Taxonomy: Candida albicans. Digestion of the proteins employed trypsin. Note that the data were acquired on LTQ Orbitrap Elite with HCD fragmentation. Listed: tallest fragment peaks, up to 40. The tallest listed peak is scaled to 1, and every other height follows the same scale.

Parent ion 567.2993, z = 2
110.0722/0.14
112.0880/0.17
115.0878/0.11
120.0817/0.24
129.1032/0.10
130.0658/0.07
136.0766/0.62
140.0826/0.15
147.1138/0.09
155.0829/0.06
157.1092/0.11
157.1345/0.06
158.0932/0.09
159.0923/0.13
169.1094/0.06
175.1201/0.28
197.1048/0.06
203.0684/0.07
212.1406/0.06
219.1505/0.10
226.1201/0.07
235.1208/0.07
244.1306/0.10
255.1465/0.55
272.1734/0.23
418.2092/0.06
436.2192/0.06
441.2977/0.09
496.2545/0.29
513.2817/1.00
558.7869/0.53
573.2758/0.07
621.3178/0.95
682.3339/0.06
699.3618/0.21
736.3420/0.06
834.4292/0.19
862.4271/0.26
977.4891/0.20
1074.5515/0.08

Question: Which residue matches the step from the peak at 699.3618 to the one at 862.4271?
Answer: Spacing 163.0653 -> tyrosine (Y), residue mass 163.0633.

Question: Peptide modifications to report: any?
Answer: No, none to report.

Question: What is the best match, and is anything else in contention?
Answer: RGALDWYPR (confidence 99%)

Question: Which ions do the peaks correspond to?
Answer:
- y1, 175.1201
- y2, 272.1734
- y4, 621.3178
- y5, 736.3420
- y8, 977.4891
- b5, 513.2817
- b6, 699.3618
- b7, 862.4271
- y1-18, 157.1092
- y1-17, 158.0932
- y2-17, 255.1465
- y3-17, 418.2092
- b2-17, 197.1048
- b5-17, 496.2545
- b6-17, 682.3339
- a7, 834.4292
- parent-17^2, 558.7869
- imm(R-17), 112.0880
- imm(Y), 136.0766
- imm(W), 159.0923